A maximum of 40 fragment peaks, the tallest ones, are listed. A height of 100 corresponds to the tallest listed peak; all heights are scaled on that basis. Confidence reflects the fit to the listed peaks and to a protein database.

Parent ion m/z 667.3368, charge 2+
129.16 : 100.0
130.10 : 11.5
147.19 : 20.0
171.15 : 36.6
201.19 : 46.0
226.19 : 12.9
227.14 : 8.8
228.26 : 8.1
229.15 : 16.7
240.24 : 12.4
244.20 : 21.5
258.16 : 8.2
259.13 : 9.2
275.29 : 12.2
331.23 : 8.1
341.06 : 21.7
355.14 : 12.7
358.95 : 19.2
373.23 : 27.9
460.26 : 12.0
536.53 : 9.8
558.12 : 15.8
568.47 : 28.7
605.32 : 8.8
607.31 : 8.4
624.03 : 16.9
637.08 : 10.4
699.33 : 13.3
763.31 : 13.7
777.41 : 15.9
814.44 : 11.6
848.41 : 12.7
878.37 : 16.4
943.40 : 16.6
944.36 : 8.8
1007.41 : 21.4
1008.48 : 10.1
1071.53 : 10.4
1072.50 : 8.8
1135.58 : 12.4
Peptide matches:
1. VVKEDGVM[Oxidation]SPEK | 0.99
Modifications: oxidation on M8 | Chemical formula: C56H96N14O21S | Calculated mass: 1332.6595 Da | Intensity explained: 50% | Cleavages seen: 8 of 11 | Species: Mus musculus
Peak annotations:
| m/z | ion |
|---|---|
| 129.16 | y1-H2O+ |
| 147.19 | y1+ |
| 171.15 | a2+ |
| 258.16 | y2-H2O+ |
| 259.13 | y2-NH3+ |
| 373.23 | y3+ |
| 460.26 | y4+ |
| 568.47 | y10++ |
| 607.31 | y5+ |
| 763.31 | y7+ |
| 878.37 | y8+ |
| 943.40 | b9-H2O+ |
| 944.36 | b9-H2O+ isotope |
| 1007.41 | y9+ |
| 1008.48 | y9+ isotope |
| 1135.58 | y10+ |

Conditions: The sample originates from Mus musculus. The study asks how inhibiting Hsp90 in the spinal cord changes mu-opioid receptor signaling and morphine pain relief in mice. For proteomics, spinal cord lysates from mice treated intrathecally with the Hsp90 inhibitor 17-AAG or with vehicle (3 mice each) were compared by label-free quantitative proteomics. Sample conditions: material: spinal cord lysate; extract: SDS-PAGE gel slice, in-gel trypsin digest. The experiment used Orbitrap Fusion Lumos as its mass spectrometer. MS2 resolution: low (0.5 m/z tolerance).